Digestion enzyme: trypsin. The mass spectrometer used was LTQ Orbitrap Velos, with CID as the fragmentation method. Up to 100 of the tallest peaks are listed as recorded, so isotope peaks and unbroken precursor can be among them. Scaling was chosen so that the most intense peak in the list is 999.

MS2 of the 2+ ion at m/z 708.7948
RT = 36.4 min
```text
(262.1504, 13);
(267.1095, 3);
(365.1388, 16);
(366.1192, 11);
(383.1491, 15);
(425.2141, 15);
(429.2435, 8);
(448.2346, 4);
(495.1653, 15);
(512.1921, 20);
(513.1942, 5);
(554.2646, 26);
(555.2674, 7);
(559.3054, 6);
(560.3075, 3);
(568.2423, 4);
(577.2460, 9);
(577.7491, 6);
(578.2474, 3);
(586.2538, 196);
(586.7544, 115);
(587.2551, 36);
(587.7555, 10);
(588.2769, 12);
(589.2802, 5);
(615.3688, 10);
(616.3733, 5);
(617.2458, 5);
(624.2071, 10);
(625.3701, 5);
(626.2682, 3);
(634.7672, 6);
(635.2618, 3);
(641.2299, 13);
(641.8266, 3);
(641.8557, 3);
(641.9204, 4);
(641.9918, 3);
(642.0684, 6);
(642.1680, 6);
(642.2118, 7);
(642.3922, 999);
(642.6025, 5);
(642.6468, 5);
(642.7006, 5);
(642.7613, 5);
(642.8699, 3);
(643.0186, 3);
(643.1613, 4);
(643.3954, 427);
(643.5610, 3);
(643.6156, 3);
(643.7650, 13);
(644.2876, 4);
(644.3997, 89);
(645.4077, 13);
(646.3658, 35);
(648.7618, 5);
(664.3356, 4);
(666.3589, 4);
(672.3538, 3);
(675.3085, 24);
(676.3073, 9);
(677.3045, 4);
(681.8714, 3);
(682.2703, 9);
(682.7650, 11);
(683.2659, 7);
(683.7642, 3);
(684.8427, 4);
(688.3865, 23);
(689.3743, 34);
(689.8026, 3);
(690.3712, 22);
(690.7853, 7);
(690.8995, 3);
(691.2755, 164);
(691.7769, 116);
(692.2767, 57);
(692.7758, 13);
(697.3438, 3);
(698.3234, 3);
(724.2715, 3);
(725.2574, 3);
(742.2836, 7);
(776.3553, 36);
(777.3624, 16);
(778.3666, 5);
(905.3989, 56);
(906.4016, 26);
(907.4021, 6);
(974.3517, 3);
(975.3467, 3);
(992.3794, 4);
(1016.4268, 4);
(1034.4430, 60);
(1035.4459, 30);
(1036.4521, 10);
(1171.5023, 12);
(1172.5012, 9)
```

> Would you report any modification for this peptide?
None.

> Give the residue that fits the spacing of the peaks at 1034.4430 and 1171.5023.
The step is 137.0593; histidine (H) has residue mass 137.0589 and matches it.

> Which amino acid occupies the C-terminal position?
Arginine [R].

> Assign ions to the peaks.
y2 262.1504
y3 425.2141
y4 588.2769
y5 675.3085
y6 776.3553
y7 905.3989
y8 1034.4430
y9 1171.5023
y9^2 586.2538
b3 383.1491
b4 512.1921
b5 641.2299
b6 742.2836
b8 992.3794
y8-H2O 1016.4268
y9-H2O^2 577.2460
y10-NH3^2 634.7672
b3-H2O 365.1388
b3-NH3 366.1192
b4-NH3 495.1653
b5-NH3 624.2071
b6-H2O 724.2715
b6-NH3 725.2574
b8-NH3 975.3467
b4 M+1 513.1942
y9-H2O^2 M+1 577.7491
y9-H2O^2 M+2 578.2474
y9^2 M+1 586.7544
y9^2 M+2 587.2551
y9^2 M+3 587.7555
y4 M+1 589.2802
y5 M+1 676.3073
y5 M+2 677.3045
y6 M+1 777.3624
y6 M+2 778.3666
y7 M+1 906.4016
y7 M+2 907.4021
y8 M+1 1035.4459
y8 M+2 1036.4521
y9 M+1 1172.5012

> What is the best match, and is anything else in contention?
MNHEETSYYSR [99%]

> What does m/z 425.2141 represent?
m/z 425.2141 is labelled y3, which refers to the last 3 residues (YSR), charge 1+.

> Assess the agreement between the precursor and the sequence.
From the calculated m/z, 708.7961, an error of -1.8 ppm follows.

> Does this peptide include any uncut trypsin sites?
Zero.